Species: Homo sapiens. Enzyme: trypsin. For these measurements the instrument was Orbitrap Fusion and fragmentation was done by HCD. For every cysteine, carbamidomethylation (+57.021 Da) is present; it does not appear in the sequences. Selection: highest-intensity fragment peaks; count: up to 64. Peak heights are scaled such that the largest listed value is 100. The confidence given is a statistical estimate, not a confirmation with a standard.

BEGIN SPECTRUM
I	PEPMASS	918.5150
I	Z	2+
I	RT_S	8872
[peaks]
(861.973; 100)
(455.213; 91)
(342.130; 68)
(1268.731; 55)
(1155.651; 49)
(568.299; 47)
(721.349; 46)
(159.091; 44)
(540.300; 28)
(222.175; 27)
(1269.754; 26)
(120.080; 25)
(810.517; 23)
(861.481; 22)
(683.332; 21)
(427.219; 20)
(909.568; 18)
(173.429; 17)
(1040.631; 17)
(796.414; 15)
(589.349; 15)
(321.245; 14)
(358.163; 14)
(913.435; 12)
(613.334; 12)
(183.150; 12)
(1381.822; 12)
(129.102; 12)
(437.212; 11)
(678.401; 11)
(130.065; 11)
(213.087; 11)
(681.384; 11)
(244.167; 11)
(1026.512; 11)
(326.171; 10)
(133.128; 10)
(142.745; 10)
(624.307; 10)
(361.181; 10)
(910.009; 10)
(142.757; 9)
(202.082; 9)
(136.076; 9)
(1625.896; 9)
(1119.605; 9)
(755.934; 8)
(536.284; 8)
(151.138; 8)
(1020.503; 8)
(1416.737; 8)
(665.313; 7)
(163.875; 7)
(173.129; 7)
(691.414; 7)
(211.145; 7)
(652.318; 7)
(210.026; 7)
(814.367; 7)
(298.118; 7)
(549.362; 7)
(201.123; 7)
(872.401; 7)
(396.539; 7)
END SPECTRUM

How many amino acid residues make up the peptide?
16 amino acid residues.

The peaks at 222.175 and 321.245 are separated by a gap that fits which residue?
The two peaks differ by 99.070; this matches valine (V), residue mass 99.068.

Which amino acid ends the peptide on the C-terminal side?
K, that is, lysine.

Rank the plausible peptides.
IPDEIIDMVK(+4)EEVVAK(+4) - 0.99

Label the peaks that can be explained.
133.128 -> y1-H2O, 151.138 -> y1, 183.150 -> a2, 211.145 -> b2, 213.087 -> int(PD), 222.175 -> y2, 321.245 -> y3, 326.171 -> b3, 342.130 -> int(PDE), 358.163 -> int(DEI), 427.219 -> a4, 455.213 -> b4, 540.300 -> a5, 549.362 -> y5, 568.299 -> b5, 678.401 -> y6, 681.384 -> b6, 691.414 -> y12++, 755.934 -> y13++, 796.414 -> b7, 810.517 -> y7, 861.973 -> y15++, 910.009 -> precursor-NH3++, 1026.512 -> b9, 1040.631 -> y9, 1155.651 -> y10, 1268.731 -> y11, 1381.822 -> y12, 1416.737 -> b12, 1625.896 -> y14

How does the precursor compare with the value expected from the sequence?
Taking 918.5174 as the calculated m/z, the error equals -2.6 ppm.

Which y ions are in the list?
y1, y2, y3, y5, y6, y7, y9, y10, y11, y12, y13, y14 and y15.